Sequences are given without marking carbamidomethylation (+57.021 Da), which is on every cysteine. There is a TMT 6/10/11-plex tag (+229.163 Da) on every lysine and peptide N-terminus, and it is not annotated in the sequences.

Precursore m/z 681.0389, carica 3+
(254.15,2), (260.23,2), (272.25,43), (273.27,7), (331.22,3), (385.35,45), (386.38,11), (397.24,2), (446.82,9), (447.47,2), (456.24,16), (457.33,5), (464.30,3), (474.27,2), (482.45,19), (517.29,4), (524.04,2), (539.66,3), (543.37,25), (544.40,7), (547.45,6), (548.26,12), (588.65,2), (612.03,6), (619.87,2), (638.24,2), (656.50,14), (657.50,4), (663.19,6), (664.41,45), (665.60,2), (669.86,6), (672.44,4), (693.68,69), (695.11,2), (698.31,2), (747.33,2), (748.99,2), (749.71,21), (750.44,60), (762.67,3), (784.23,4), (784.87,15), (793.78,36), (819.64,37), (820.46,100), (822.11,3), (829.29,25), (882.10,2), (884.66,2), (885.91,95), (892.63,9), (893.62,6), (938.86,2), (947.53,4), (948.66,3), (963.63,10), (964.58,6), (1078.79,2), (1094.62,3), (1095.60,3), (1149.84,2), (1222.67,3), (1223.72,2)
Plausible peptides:
  ATDYLVAMQYLSALPR, probability 99%
Formula: C90[13C]4H150N21[15N]O26S
Precursor error: +1.6 ppm
Protein match: Band 7 domain-containing protein (PAPYR_3000, A0ABQ8UQP2)
Organism: Paratrimastix pyriformis
Measured neutral mass: 2040.095 Da
Order taken from the database: A1-T2, Y4-V6, P15-R16
What each peak is:
ion	m/z
y2	272.25
y3	385.35
y3 isotope	386.38
b6 2+	446.82
y4	456.24
y4 isotope	457.33
y8 2+	474.27
b7 2+	482.45
b3	517.29
y5	543.37
y5 isotope	544.40
b8 2+	548.26
b9 2+	612.03
y6	656.50
y6 isotope	657.50
y12-H2O 2+	672.44
b10 2+	693.68
b11 2+	749.71
b12-H2O 2+ or b12-NH3 2+	784.87
b12 2+	793.78
y7	819.64
y14 2+	820.46
b13 2+	829.29
b14 2+	885.91
b6	892.63
b6 isotope	893.62
y8	947.53
y8 isotope	948.66
b7	963.63
b7 isotope	964.58
y9	1078.79
b8	1094.62
b8 isotope	1095.60
b9	1222.67
b9 isotope	1223.72

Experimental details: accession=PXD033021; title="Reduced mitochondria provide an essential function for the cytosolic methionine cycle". Biological source: Paratrimastix pyriformis. Sample details: material: cells; tmt channels: differential centrifugation subcellular fractions (LOPIT). Digestion: trypsin. Fragmentation by CID; spectra measured on Orbitrap Fusion. Low-resolution MS/MS; allow 0.5 m/z on fragment masses.